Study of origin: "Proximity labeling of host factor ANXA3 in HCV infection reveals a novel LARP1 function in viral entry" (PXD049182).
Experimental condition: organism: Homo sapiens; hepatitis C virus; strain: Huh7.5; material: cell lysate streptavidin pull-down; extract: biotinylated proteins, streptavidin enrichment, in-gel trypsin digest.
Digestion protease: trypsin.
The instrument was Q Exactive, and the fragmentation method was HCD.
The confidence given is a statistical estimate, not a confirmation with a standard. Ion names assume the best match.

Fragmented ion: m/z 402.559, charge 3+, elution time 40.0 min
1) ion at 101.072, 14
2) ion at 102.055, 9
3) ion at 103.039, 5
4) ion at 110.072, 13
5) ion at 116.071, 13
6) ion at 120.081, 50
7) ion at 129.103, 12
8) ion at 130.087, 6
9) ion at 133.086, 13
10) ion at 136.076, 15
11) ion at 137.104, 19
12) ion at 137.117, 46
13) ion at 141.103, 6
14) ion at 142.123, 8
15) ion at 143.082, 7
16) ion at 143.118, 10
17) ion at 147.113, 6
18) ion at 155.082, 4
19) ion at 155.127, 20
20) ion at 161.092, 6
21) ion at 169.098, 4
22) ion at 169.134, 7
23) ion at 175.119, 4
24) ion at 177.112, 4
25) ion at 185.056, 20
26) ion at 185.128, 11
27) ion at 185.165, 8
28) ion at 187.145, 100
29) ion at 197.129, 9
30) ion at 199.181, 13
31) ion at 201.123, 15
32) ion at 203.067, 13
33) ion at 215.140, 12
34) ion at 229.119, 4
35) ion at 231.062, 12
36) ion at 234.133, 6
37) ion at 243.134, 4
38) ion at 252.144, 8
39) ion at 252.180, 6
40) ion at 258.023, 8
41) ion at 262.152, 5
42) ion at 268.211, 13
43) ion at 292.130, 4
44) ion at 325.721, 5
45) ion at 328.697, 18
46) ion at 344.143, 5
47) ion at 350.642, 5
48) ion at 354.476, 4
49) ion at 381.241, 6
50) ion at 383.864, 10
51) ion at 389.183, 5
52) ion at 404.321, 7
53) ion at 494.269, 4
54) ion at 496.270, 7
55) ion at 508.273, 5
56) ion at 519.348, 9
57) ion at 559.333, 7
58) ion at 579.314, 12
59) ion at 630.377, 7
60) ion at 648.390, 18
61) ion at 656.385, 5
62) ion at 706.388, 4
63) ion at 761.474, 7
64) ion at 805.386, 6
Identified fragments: 102.055 (imm(E)), 137.117 (y1-H2O), 155.127 (y1), 187.145 (a2), 197.129 (b2-H2O), 215.140 (b2), 268.211 (y2), 344.143 (int. IDD), 381.241 (y6^2), 404.321 (y3), 494.269 (int. LEDK(+8)), 496.270 (y8^2), 519.348 (y4), 630.377 (y5-H2O), 648.390 (y5), 761.474 (y6)
Rank 1: TIDDLEDK(+8)LK(+8) - 0.99
Modifications: a heavy SILAC label on K8 and a heavy SILAC label on K10
Calculated monoisotopic mass: 1204.6522 Da
Bond coverage: 7 of 9
Protein match: Isoform 2 of Tropomyosin alpha-3 chain (TPM3, P06753-2)
Measured neutral mass: 1204.655 Da
Order not shown by the fragments: T1-I2